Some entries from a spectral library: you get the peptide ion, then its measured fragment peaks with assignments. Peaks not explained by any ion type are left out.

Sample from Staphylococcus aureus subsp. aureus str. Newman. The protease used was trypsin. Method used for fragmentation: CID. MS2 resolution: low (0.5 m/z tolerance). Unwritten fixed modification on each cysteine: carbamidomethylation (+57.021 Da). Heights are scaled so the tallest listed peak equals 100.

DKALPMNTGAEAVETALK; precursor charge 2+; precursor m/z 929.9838
[428.2,9] b4; [716.4,17] y14^2+; [731.4,4] y7; [770.5,5] b7;
[773.1,14] y15^2+; [860.4,3] y8; [871.5,4] b8; [872.6,13] y17^2+;
[988.6,9] y10; [1089.6,7] y11; [1203.7,6] y12; [1413.7,3] y14-H2O;
[1427.7,4] b14; [1431.7,100] y14; [1432.7,34] y14 iso1; [1544.9,5] y15;
[1615.9,4] y16; [1616.8,4] y16 iso1
Reliability: 99%

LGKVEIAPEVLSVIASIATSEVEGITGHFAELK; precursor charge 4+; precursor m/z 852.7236
[640.5,13] b6; [668.8,9] b13^2+; [711.5,18] b7; [712.7,7] b7 iso1;
[759.2,18] y14^2+; [804.2,10] b16^2+; [808.8,6] b8; [809.7,58] y15^2+;
[845.3,15] y16^2+; [896.1,6] b18^2+; [901.9,35] y17^2+; [902.6,7] y8;
[937.7,10] b9; [945.4,89] y18^2+; [980.9,76] y19^2+; [1037.4,100] y20^2+;
[1087.0,10] y21^2+; [1130.5,29] y22^2+
Reliability: 99%

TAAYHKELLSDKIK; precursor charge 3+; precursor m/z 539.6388
[173.1,6] b2; [409.0,6] y7^2+; [457.7,6] b8^2+; [473.5,7] y8^2+;
[482.6,28] y12^3+; [503.5,4] y4; [514.4,15] b9^2+; [572.4,4] y5-H2O;
[590.4,18] y5; [591.5,6] y5 iso1; [605.8,9] y10^2+; [679.7,8] b12^2+;
[687.6,21] y11^2+; [703.5,9] y6; [723.2,100] y12^2+; [735.9,9] b13^2+;
[758.8,10] y13^2+
Reliability: 99%